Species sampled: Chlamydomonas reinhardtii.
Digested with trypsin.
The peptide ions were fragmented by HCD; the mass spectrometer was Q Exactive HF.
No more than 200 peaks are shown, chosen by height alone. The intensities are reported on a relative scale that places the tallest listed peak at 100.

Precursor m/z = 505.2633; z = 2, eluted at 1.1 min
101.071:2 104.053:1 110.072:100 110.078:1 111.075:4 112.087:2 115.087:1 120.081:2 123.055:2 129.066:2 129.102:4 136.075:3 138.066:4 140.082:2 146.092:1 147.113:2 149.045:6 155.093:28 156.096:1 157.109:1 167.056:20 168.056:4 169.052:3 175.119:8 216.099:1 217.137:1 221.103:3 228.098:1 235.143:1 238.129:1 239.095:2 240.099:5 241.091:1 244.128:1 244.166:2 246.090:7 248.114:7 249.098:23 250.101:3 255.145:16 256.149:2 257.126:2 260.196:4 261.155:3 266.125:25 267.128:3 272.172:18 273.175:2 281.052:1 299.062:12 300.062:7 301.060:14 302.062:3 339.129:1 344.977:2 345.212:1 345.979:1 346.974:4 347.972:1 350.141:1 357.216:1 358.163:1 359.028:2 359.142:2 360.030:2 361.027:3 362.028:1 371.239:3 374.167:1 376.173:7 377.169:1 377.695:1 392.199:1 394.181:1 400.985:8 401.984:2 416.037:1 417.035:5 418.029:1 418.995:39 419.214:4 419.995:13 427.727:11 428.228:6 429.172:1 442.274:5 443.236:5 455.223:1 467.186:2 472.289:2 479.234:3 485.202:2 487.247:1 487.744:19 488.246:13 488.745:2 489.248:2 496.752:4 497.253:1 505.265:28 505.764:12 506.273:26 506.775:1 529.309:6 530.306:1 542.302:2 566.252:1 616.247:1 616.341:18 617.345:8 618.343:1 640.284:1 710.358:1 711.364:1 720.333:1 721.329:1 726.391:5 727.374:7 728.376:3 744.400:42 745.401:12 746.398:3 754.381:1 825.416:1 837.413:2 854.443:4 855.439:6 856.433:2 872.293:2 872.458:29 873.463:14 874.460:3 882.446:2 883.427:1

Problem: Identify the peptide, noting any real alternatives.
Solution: HQQSGTVPR (firm, 99%)

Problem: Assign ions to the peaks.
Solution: 101.071 is Q immonium, 110.072 is H immonium, 111.075 is H immonium iso1, 112.087 is R-NH3 immonium, 157.109 is y1-H2O, 175.119 is y1, 216.099 is int QS, 238.129 is a2, 248.114 is b2-H2O, 249.098 is b2-NH3, 250.101 is b2-NH3 iso1, 255.145 is y2-NH3, 256.149 is y2-NH3 iso1, 257.126 is int QQ, 266.125 is b2, 267.128 is b2 iso1, 272.172 is y2, 273.175 is y2 iso1, 371.239 is y3, 374.167 is int QSGT, 376.173 is b3-H2O, 394.181 is b3, 427.727 is y8-H2O^2, 428.228 is y8-H2O^2 iso1, 472.289 is y4, 496.752 is parent-NH3^2, 497.253 is parent-NH3^2 iso1, 505.265 is parent^2, 505.764 is parent^2 iso1, 529.309 is y5, 616.341 is y6, 617.345 is y6 iso1, 618.343 is y6 iso2, 721.329 is b7-NH3, 726.391 is y7-H2O, 727.374 is y7-NH3, 728.376 is y7-NH3 iso1, 744.400 is y7, 745.401 is y7 iso1, 854.443 is y8-H2O, 855.439 is y8-NH3, 872.458 is y8, 873.463 is y8 iso1, 874.460 is y8 iso2

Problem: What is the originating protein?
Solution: non-specific serine/threonine protein kinase (CHLRE_12g549750v5, A8IYG8), residues 297 to 305; it is shared, with other genes numbering 1.

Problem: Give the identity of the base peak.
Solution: The ion observed at m/z 110.072 is H immonium. It represents the immonium ion of histidine.

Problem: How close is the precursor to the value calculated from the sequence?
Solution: Expected m/z 505.2623; deviation +1.9 ppm.